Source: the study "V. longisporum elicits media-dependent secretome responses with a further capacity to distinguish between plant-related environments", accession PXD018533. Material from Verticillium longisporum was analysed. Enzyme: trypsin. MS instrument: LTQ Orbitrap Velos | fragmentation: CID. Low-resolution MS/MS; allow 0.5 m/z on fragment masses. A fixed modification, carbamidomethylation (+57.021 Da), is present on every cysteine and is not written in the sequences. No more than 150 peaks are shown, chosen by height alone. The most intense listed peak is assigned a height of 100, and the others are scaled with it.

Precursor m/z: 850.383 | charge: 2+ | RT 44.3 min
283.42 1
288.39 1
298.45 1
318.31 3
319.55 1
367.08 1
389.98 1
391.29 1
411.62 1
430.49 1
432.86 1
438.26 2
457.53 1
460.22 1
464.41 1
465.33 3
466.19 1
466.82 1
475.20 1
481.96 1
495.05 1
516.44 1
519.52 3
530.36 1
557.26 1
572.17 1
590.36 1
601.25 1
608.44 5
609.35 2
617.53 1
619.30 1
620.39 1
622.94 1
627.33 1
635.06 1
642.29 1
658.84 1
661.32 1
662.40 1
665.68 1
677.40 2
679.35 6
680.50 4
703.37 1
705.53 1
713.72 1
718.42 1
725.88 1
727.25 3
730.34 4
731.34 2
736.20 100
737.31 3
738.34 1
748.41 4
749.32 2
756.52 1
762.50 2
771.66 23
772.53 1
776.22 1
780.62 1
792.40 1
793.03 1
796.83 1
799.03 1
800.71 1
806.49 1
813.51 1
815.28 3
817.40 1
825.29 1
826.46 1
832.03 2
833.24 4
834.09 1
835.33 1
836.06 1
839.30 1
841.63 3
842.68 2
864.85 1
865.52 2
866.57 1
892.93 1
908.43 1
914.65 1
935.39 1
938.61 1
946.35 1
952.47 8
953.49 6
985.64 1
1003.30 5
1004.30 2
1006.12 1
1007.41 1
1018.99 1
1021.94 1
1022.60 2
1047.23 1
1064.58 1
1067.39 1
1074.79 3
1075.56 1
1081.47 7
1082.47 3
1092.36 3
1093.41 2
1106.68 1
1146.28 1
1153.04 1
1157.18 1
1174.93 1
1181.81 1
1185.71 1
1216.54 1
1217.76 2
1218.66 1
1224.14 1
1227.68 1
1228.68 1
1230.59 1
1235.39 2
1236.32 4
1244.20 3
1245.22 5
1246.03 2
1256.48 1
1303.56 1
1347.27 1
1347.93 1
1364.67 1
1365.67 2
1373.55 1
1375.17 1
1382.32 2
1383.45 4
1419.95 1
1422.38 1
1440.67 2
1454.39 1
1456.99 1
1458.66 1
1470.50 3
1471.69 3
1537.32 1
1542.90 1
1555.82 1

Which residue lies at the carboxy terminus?
Lysine (K)

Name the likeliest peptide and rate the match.
1. ASAPEYESWAE[Methyl]FGNK (probable)

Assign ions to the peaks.
318.31 (y3+) | 465.33 (y4+) | 608.44 (y5+) | 679.35 (y6+) | 865.52 (y7+) | 952.47 (y8+) | 1081.47 (y9+) | 1470.50 (y12+) | 736.20 (y12++) | 771.66 (y13++) | 748.41 (b7+) | 1092.36 (b10+) | 1235.39 (b11+) | 730.34 (b7-H2O+) | 1003.30 (b9-H2O+) | 841.63 (p-H2O++) | 466.19 (y4+ iso1) | 609.35 (y5+ iso1) | 731.34 (b7-H2O+ iso1) | 749.32 (b7+ iso1) | 866.57 (y7+ iso1) | 953.49 (y8+ iso1) | 1004.30 (b9-H2O+ iso1) | 1082.47 (y9+ iso1) | 1093.41 (b10+ iso1) | 1471.69 (y12+ iso1)

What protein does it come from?
Glucose-methanol-choline oxidoreductase N-terminal domain-containing protein (BN1708_015652, A0A0G4M6Y8), residues 119 to 133; it is shared, with other genes numbering 4.

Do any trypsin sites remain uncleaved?
None present.

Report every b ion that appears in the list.
b7, b10 and b11.

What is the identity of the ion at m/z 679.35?
Identity of m/z 679.35: y6+ - the last 6 residues (AEFGNK), charge 1+.